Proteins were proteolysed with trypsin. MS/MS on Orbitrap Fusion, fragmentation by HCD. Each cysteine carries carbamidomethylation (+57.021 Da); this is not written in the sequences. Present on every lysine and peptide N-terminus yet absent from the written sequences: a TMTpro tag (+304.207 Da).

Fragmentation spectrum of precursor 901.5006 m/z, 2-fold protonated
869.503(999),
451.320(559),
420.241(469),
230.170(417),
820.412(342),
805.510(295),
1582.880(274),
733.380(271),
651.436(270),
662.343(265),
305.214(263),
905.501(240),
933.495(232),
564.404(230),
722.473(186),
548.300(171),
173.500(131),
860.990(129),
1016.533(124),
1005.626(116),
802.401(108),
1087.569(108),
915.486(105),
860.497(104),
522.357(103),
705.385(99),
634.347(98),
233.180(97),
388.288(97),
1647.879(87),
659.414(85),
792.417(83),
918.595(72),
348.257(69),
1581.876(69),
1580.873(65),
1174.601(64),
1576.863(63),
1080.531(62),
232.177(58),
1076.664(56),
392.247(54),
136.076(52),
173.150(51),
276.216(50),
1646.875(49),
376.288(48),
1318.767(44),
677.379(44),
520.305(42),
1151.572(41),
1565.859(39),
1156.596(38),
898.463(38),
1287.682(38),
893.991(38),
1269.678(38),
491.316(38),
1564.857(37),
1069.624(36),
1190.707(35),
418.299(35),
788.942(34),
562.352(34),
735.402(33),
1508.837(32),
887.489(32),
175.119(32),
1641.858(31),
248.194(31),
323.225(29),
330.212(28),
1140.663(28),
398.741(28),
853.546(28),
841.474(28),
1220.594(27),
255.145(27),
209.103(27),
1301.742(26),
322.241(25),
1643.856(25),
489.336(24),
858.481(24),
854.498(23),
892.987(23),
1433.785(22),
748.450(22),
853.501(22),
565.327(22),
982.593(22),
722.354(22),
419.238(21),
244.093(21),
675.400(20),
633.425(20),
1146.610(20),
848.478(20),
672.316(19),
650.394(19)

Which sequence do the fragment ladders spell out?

Precursor m/z 901.5006, charge 2+, neutral mass 1800.987 Da.

In the y series, reading runs from the C-terminus and begins at water plus a proton (19.018):
y1 451.320: +432.302 = K(+304.21)
y2 564.404: +113.084 = L/I
y3 651.436: +87.032 = S
y4 722.473: +71.037 = A
y5 869.503: +147.030 = M(+15.99)
y6 982.593: +113.090 = L/I
y7 1069.624: +87.031 = S
y8 1140.663: +71.039 = A
From the final y ion to the full peptide (MH+): 661.33 = a stretch that the mass alone does not identify

From a start of one proton (1.007), the b ions read from the N-terminal end:
b1 420.241: +419.234 = D with the terminal +304.21
b2 548.300: +128.059 = Q
b3 662.343: +114.043 = N
b4 733.380: +71.037 = A
b5 820.412: +87.032 = S
b6 933.495: +113.083 = L/I
b7 1080.531: +147.036 = M(+15.99)
b8 1151.572: +71.041 = A
From the end of the b ladder to the whole peptide (MH+, less water): 632.41 = a stretch that the mass alone does not identify

The matched sequence, DQNASIM[+15.9949]ASLK, has a theoretical mass of 1800.990 Da. Caveat: nothing in these steps tells L from I.

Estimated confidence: secure, 99%
Marked peaks: intact tag (305.214), a1 (392.247), b1 (420.241), y1 (451.320), a2 (520.305), b2 (548.300), y2 (564.404), y3-H2O (633.425), a3 (634.347), y3 (651.436), b3 (662.343), a4 (705.385), y4 (722.473), b4 (733.380), a5 (792.417), b5-H2O (802.401), y5-CH4SO (805.510), b5 (820.412), y5 (869.503), p-NH3++ (892.987), a6 (905.501), b6-H2O (915.486), y6-CH4SO (918.595), b6 (933.495), y6 (982.593), y7-CH4SO (1005.626), b7-CH4SO (1016.533), y7 (1069.624), y8-CH4SO (1076.664), b7 (1080.531), b8-CH4SO (1087.569), y8 (1140.663), b8 (1151.572), b9-CH4SO (1174.601), y9-CH4SO (1190.707), b9-H2O (1220.594), b10-CH4SO (1287.682), y10-CH4SO (1318.767)